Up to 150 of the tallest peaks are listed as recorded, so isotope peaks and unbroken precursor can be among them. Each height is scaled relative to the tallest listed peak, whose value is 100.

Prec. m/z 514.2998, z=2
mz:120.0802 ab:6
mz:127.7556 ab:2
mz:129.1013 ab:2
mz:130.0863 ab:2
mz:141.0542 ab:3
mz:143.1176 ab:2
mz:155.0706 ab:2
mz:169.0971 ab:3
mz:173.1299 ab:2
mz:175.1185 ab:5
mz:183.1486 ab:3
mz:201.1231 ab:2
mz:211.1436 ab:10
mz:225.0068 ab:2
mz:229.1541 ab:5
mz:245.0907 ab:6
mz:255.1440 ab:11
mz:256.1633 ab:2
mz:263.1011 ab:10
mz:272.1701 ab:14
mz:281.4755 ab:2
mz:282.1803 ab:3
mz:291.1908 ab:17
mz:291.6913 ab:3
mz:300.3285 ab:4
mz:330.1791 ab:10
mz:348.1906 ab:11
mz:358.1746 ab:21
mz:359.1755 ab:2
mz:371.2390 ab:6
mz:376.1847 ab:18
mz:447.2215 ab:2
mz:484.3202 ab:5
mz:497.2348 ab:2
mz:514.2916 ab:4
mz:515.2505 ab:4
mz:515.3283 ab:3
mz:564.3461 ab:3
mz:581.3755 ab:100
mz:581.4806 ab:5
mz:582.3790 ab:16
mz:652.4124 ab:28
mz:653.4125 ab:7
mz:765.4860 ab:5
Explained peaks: y5 (581.3755), y6 (652.4124), b3-H2O (358.1746), b3 (376.1847), y5^2 (291.1908), y5 iso1 (582.3790), y2 (272.1701), a3 (348.1906), y2-NH3 (255.1440), b2 (263.1011), int PL (211.1436), y6 iso1 (653.4125), y3 (371.2390), immonium F (120.0802), b2-H2O (245.0907), y1 (175.1185), y4 (484.3202), y7 (765.4860), int PL-CO (183.1486), y5^2 iso1 (291.6913), int AP (169.0971), y5-NH3 (564.3461), int LAP (282.1803), b4 (447.2215), b3-H2O iso1 (359.1755), int SL (201.1231)
Possible identities: {"[+27.9949]-FSLAPLVPR": "probable, 85%", "FS[+27.9949]LAPLVPR": "outside chance, 5%"}
Mods: formylation on the N-terminus | Chemical formula: C49H78N12O12 | Precursor error: -1.1 ppm | Share of listed intensity explained: 84% | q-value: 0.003

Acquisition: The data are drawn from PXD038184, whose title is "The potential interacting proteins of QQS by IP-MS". The biological source of the sample is Arabidopsis thaliana. Conditions of this sample: material: anthers; time: flower stage 12-15; extract: immunoprecipitate. The protease used was trypsin. Run on LTQ, fragmented with HCD.